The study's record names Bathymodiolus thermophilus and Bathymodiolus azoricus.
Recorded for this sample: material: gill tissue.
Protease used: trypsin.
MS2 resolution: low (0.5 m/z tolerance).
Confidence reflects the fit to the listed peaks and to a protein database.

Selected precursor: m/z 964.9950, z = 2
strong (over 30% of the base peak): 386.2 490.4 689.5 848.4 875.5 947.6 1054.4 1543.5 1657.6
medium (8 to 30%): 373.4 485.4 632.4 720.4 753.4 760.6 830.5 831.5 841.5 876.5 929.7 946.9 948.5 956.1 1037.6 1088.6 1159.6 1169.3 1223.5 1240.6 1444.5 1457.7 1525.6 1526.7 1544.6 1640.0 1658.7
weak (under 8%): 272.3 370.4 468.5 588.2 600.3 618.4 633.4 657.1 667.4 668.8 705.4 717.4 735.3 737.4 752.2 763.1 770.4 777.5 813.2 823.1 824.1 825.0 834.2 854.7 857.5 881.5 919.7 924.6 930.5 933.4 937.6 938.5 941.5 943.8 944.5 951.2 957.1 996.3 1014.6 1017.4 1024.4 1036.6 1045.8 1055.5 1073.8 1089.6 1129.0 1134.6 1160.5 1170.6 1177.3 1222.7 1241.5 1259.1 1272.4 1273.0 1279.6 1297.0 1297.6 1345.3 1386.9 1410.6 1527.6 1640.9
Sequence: GVDTVANLANVDAGFVNPR
Confidence in the match: 98%
Other candidates: none in contention
Chemical formula: C83H133N25O28; Monoisotopic mass: 1927.9752 Da; Precursor mass error: +0.1 ppm; Share of listed intensity explained: 58%; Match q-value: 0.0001; Stretches of unproven order: G1-T4, N7-L8, N10-V11, N17-R19
Fragment ions: 373.4 -> b4 | 386.2 -> y3 | 485.4 -> y4 | 632.4 -> y5 | 633.4 -> y5 isotope | 689.5 -> y6 | 720.4 -> y14-H2O^2+ | 753.4 -> b8-NH3 | 760.6 -> y7 | 770.4 -> b8 | 841.5 -> b9 | 857.5 -> y8-H2O | 875.5 -> y8 | 876.5 -> y8 isotope | 937.6 -> b10-H2O | 938.5 -> b10-NH3 | 956.1 -> prec-H2O^2+ | 1036.6 -> b11-H2O | 1037.6 -> b11-NH3 | 1054.4 -> b11 | 1055.5 -> b11 isotope | 1088.6 -> y10 | 1089.6 -> y10 isotope | 1159.6 -> y11 | 1160.5 -> y11 isotope | 1222.7 -> b13-H2O | 1223.5 -> b13-NH3 | 1240.6 -> b13 | 1241.5 -> b13 isotope | 1279.6 -> b14-H2O | 1297.6 -> b14 | 1386.9 -> y13 | 1444.5 -> b15 | 1457.7 -> y14 | 1525.6 -> b16-H2O | 1543.5 -> b16 | 1544.6 -> b16 isotope | 1640.0 -> b17-H2O or y16-H2O | 1657.6 -> y16 or b17